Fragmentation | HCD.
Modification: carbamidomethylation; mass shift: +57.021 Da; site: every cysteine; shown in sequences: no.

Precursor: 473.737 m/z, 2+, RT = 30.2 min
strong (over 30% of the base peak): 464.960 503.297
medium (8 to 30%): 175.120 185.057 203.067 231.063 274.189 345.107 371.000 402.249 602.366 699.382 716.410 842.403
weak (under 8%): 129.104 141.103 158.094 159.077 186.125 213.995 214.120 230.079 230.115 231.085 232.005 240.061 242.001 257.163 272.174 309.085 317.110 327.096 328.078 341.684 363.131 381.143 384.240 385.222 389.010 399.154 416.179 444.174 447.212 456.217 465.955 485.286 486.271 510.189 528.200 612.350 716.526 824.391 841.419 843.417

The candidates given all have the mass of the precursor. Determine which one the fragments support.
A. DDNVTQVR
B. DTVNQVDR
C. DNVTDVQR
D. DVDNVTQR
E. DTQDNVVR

A - DDNVTQVR.

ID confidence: 99%
Explained peaks: 158.094 y1-NH3, 175.120 y1, 186.125 internal NV-CO, 203.067 a2, 214.120 internal NV, 230.079 internal DN, 230.115 internal TQ, 231.063 b2, 231.085 internal DN M+1, 257.163 y2-NH3, 274.189 y2, 317.110 a3, 327.096 b3-H2O, 328.078 b3-NH3, 345.107 b3, 384.240 y3-H2O, 385.222 y3-NH3, 402.249 y3, 416.179 a4, 444.174 b4, 485.286 y4-H2O, 486.271 y4-NH3, 503.297 y4, 528.200 b5-NH3, 602.366 y5, 699.382 y6-NH3, 716.410 y6